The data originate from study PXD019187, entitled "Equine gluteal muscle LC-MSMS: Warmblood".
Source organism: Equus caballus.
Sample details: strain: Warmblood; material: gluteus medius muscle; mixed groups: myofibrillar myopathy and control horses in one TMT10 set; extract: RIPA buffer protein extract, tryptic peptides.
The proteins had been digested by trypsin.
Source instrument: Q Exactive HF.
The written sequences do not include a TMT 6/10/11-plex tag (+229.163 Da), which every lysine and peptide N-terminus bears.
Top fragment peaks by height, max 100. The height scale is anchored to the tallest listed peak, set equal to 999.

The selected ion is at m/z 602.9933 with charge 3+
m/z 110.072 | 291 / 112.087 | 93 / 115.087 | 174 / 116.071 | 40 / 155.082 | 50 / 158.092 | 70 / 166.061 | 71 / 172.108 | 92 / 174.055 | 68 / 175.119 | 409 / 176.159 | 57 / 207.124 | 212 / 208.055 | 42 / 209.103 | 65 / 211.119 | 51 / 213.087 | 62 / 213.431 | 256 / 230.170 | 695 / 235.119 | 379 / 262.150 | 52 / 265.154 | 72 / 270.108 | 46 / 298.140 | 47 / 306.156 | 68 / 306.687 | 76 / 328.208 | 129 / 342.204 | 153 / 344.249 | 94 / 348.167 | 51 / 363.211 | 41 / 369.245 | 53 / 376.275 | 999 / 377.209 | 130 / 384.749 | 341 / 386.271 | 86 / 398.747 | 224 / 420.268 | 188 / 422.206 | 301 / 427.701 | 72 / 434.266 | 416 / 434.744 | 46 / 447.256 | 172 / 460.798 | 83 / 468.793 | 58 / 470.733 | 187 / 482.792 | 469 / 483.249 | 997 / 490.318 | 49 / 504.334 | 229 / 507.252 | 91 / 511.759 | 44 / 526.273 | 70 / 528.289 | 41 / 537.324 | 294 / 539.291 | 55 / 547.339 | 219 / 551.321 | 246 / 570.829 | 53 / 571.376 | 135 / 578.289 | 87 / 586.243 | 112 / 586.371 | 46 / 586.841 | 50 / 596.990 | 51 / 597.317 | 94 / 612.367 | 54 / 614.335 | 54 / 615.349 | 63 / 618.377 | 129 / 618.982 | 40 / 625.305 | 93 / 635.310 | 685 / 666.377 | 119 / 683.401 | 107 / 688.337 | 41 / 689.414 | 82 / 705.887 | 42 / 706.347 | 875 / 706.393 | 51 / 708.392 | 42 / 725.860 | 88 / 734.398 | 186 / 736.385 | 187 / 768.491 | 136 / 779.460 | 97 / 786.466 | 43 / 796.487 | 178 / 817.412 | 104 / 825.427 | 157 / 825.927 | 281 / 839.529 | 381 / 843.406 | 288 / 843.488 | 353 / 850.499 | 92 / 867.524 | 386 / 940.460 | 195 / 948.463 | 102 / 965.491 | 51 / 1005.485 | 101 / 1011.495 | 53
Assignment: RPEALAPHAGAGSTSR
Confidence in the match: 0.99
Elemental formula: C73[13C]4H128N25[15N]O24
Explained intensity: 48%
Cleavages seen: 12 of 15
Order not fixed by the main ion series: P2-E3, G12-T14
Peak annotations: {"imm. H": 110.072, "imm. R-NH3": 112.087, "y1-NH3": 158.092, "y1": 175.119, "intact tag": 230.170, "y2": 262.150, "int(PEA)": 298.140, "int(APH)": 306.156, "b3++": 306.687, "b4++": 342.204, "b1": 386.271, "b5++": 398.747, "y9++": 422.206, "b6++": 434.266, "y10++": 470.733, "b7++": 482.792, "y5": 507.252, "b8++": 551.321, "y6": 578.289, "b9++": 586.841, "precursor-H2O+++": 596.990, "precursor-NH3+++": 597.317, "b3": 612.367, "b10++": 615.349, "y7": 635.310, "b4-NH3": 666.377, "b4": 683.401, "y8-H2O": 688.337, "y8": 706.347, "a5": 768.491, "b5-NH3": 779.460, "b5": 796.487, "a6": 839.529, "y9": 843.406, "b6-NH3": 850.499, "b6": 867.524, "y10": 940.460, "y11": 1011.495}